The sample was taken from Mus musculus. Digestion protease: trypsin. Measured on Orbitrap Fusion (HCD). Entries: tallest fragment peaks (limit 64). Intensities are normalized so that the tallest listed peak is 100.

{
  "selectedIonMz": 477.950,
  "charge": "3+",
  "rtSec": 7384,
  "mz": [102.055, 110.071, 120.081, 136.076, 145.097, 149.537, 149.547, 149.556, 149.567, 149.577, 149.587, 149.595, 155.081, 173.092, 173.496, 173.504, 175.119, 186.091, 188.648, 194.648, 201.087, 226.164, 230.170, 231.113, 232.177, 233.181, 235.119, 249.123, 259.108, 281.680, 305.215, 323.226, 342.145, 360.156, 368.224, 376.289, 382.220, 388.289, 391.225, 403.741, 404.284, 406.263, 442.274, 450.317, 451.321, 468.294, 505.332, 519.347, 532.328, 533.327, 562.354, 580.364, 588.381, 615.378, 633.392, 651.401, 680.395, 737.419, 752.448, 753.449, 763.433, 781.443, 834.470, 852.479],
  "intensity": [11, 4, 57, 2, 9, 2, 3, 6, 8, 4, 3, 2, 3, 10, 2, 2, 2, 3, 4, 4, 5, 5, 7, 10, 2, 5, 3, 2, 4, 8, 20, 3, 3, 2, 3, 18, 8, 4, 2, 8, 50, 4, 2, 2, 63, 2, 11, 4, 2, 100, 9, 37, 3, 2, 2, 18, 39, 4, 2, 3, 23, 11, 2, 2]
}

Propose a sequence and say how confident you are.
[+304.2071]-VEFTAEK[+304.2071] (0.99)

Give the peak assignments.
102.055: imm(E), 120.081: imm(F), 145.097: int. TA-CO, 155.081: int. TA-H2O, 173.092: int. TA, 201.087: int. AE, 226.164: y1^2, 231.113: int. FT-H2O, 249.123: int. FT, 281.680: y2-H2O^2, 305.215: cleaved tag, 376.289: a1, 404.284: b1, 451.321: y1, 505.332: a2, 533.327: b2, 562.354: y2-H2O, 580.364: y2, 633.392: y3-H2O, 651.401: y3, 680.395: b3, 752.448: y4, 753.449: a4, 763.433: b4-H2O, 781.443: b4, 834.470: b5-H2O, 852.479: b5